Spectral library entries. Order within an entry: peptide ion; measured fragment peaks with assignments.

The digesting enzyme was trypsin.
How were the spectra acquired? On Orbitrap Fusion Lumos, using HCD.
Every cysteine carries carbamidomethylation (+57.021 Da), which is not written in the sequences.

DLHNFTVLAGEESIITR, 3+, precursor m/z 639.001
110.072[4%] "Imm-H"
120.081[23%] "Imm-F"
129.103[44%]
130.087[5%]
136.076[36%]
143.118[8%]
147.113[10%]
157.134[11%]
159.077[5%]
159.092[7%]
169.134[6%]
171.113[5%]
173.129[8%]
173.450[5%]
175.120[14%] "y1"
183.114[8%]
183.150[4%]
185.129[8%]
185.166[8%]
186.124[4%] "y3-H2O^2"
187.072[9%]
187.145[5%]
193.098[9%]
197.129[4%]
199.108[7%]
199.181[8%]
200.140[13%]
201.124[16%] "a2"
211.109[6%] "b2-H2O"
211.145[4%]
213.161[6%]
215.140[7%]
217.138[4%]
226.120[9%]
227.104[5%]
228.135[22%]
229.119[12%] "b2"
233.166[7%]
244.130[6%]
258.110[4%] "int. AGE"
262.120[5%]
276.168[10%] "y2"
280.165[23%]
294.183[5%]
300.157[5%]
361.696[7%]
363.201[10%]
389.253[18%] "y3"
425.745[5%]
462.270[8%]
470.750[4%] "b8^2"
502.337[9%] "y4"
539.826[6%]
555.845[34%]
559.322[100%]
579.785[5%]
589.368[31%] "y5"
627.291[6%] "b5"
632.833[8%]
635.363[5%]
656.717[7%]
660.378[7%]
666.382[5%]
686.412[7%]
689.376[10%]
710.329[10%] "b6-H2O"
718.412[24%] "y6"
722.386[29%]
728.340[11%] "b6"
738.749[7%]
738.928[15%]
739.427[19%]
750.414[4%]
756.464[7%]
776.444[21%]
795.474[4%]
799.496[13%]
803.431[7%]
809.119[5%]
809.397[18%] "b7-H2O"
814.459[29%]
818.115[8%]
821.503[7%]
827.408[29%] "b7"
830.924[9%]
841.368[7%]
847.452[10%] "y7"
850.479[6%]
852.989[22%]
886.465[4%] "y8-H2O"
904.475[49%] "y8"
912.580[8%]
917.036[9%]
940.492[14%] "b8"
942.510[4%]
965.512[7%]
975.514[27%] "y9"
999.070[5%]
1011.530[7%] "b9"
1088.595[5%] "y10"
Conf.: 99%

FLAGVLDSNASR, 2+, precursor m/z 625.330
101.071[7%]
102.055[6%]
110.072[6%]
120.081[100%] "Imm-F"
129.066[5%]
129.103[30%]
130.066[8%]
130.087[5%]
133.043[5%]
136.076[42%]
143.118[20%]
147.113[10%]
155.082[3%]
157.134[6%]
159.092[7%]
171.113[7%]
173.129[12%]
175.120[17%] "y1"
183.113[7%]
183.150[10%]
185.129[4%]
185.165[8%]
187.145[15%]
191.118[39%]
197.129[3%]
199.181[10%]
200.140[9%]
201.124[14%]
203.103[4%]
207.113[4%]
211.145[6%]
213.088[5%]
215.140[7%]
219.114[22%]
221.129[3%]
226.119[4%]
227.176[5%]
228.135[14%] "int. AGV"
229.119[3%]
231.098[8%]
231.114[4%]
233.166[98%] "a2"
235.145[34%]
242.151[5%] "int. LAG"
244.094[7%]
245.078[6%]
249.124[4%]
249.161[3%]
261.161[46%] "b2"
263.140[8%]
274.188[5%]
276.135[24%]
277.119[3%]
284.162[6%]
313.225[5%]
315.131[5%]
315.208[5%]
319.178[6%]
332.198[10%] "b3"
341.220[7%] "int. LAGV"
345.226[4%]
347.172[4%]
361.225[3%] "a4"
375.204[7%]
389.220[10%] "b4"
394.691[7%]
413.205[4%]
431.217[4%]
443.267[4%]
460.294[13%] "a5"
462.201[3%]
488.289[7%] "b5"
501.316[6%]
510.765[5%]
514.774[6%]
519.770[14%]
534.265[23%] "y5"
576.337[3%]
616.340[6%]
649.293[37%] "y6"
660.385[51%]
669.323[3%]
703.375[27%]
727.347[4%]
740.363[5%]
762.376[73%] "y7"
788.375[10%]
789.428[15%]
816.459[21%]
828.394[11%]
861.445[11%] "y8"
904.455[23%]
918.466[39%] "y9"
945.503[8%]
975.491[7%]
989.508[72%] "y10"
1032.513[30%]
1038.530[8%]
1046.549[5%]
1103.556[5%]
Conf.: 99%